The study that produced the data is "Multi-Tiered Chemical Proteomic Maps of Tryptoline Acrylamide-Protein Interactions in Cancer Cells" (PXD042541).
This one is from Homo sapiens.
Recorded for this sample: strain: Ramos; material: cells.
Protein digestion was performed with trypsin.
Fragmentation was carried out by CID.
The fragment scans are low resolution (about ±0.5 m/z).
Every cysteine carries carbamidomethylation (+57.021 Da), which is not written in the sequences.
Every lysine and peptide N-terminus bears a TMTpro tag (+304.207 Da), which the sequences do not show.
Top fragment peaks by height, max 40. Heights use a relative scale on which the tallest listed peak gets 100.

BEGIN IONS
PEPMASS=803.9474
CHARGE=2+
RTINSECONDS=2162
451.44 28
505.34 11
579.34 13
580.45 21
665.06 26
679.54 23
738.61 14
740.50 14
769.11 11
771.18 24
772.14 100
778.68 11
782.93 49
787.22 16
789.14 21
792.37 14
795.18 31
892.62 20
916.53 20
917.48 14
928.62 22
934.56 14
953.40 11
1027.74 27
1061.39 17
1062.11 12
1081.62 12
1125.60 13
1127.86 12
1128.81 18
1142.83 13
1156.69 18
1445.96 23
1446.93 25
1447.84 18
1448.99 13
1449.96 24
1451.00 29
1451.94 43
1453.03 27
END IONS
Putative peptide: CSYNVVEK (confidence 0.99)
Mods: only the fixed ones
Calculated mass: 1605.8682 Da
Mass error: +7.5 ppm
Intensity explained: 25%
Cleavages seen: 6 of 7
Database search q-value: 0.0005
Fragment matches: 451.44 = y1, 580.45 = y2, 679.54 = y3, 778.68 = y4, 892.62 = y5, 1142.83 = y7, 928.62 = b5, 1027.74 = b6, 1156.69 = b7, 795.18 = parent-H2O²⁺